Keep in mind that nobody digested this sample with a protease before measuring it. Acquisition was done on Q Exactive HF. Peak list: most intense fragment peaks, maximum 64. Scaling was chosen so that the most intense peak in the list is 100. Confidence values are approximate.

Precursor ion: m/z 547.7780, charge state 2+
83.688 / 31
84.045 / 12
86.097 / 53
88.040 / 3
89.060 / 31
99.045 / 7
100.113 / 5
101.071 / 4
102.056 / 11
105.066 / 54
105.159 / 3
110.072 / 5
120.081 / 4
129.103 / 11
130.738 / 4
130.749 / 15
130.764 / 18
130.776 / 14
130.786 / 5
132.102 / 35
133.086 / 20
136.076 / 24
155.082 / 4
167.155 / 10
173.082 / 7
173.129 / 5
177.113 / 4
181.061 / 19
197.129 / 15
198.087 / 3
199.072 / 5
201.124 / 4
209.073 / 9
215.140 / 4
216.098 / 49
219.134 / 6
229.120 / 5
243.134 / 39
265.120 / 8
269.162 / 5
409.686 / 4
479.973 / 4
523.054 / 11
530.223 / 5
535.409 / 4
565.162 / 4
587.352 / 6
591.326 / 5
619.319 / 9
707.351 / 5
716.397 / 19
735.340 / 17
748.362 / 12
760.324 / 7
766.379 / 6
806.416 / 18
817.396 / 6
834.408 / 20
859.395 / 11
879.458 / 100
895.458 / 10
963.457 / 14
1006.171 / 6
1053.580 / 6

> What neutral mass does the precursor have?
M = (m/z − 1.00728) × 2 = 1093.541 Da.

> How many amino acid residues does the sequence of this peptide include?
Length: 9 residues.

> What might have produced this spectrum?
SQYERAVEL
Probability: 99%

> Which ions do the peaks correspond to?
132.102 y1, 587.352 y5, 716.397 y6, 879.458 y7, 216.098 b2, 735.340 b6, 834.408 b7, 963.457 b8, 243.134 y2-H2O, 198.087 b2-H2O, 199.072 b2-NH3, 707.351 a6, 806.416 a7, 201.124 int VE-CO, 229.120 int VE, 84.045 imm. E-H2O, 86.097 imm. L/I, 101.071 imm. Q, 102.056 imm. E, 136.076 imm. Y

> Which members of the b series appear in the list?
b2, b6, b7 and b8.

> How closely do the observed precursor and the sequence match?
The computed m/z is 547.7775; the error is therefore +1.0 ppm.